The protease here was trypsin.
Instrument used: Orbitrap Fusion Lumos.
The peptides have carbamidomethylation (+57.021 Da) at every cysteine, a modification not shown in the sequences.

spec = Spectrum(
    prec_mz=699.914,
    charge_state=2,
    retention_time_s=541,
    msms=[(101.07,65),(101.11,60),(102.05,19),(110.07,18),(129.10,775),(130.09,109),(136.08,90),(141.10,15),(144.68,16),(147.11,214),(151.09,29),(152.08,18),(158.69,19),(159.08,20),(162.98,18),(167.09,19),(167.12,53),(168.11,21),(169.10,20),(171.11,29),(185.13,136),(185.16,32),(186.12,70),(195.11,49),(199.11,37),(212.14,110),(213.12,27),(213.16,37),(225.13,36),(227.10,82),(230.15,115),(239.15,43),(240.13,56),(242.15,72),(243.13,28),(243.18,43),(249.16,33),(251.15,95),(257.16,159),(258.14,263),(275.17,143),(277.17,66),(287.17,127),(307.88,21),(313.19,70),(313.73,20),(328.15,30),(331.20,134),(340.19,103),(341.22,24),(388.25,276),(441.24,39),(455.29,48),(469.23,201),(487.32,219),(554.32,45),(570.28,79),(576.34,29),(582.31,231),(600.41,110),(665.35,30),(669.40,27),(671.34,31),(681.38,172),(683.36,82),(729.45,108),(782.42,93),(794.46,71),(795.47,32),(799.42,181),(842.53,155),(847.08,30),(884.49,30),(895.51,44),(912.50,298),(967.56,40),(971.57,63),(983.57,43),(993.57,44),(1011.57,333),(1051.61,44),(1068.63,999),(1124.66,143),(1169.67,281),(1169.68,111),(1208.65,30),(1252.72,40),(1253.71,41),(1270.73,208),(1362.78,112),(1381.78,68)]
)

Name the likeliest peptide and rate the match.
- KTTPELEIVLQK, probability 0.99

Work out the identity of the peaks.
- 101.07: imm. Q
- 101.11: a1+
- 102.05: imm. E
- 129.10: y1-H2O+
- 130.09: y1-NH3+
- 147.11: y1+
- 171.11: TP-CO internal
- 185.16: IV-CO internal
- 199.11: TP internal
- 212.14: b2-H2O+
- 213.12: b2-NH3+
- 213.16: IV internal
- 227.10: PE internal
- 230.15: b2+
- 242.15: LQ internal
- 243.13: EL internal
- 257.16: y2-H2O+
- 258.14: y2-NH3+
- 275.17: y2+
- 313.19: b3-H2O+
- 328.15: TPE internal
- 331.20: b3+
- 340.19: PEL internal
- 388.25: y3+
- 441.24: TPEL internal
- 455.29: LEIV internal
- 469.23: PELE internal
- 487.32: y4+
- 554.32: b10-NH3++
- 576.34: y10-H2O++
- 582.31: PELEI internal
- 600.41: y5+
- 681.38: PELEIV internal
- 729.45: y6+
- 799.42: b7+
- 842.53: y7+
- 912.50: b8+
- 971.57: y8+
- 983.57: a9+
- 993.57: b9-H2O+
- 1011.57: b9+
- 1051.61: y9-NH3+
- 1068.63: y9+
- 1124.66: b10+
- 1169.68: y10+
- 1252.72: b11+
- 1253.71: y11-NH3+
- 1270.73: y11+

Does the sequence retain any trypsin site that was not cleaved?
1, after K1.

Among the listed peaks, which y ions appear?
y1, y2, y3, y4, y5, y6, y7, y8, y9, y10 and y11.

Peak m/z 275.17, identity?
m/z 275.17: y2+, the last 2 residues (QK), charge 1+.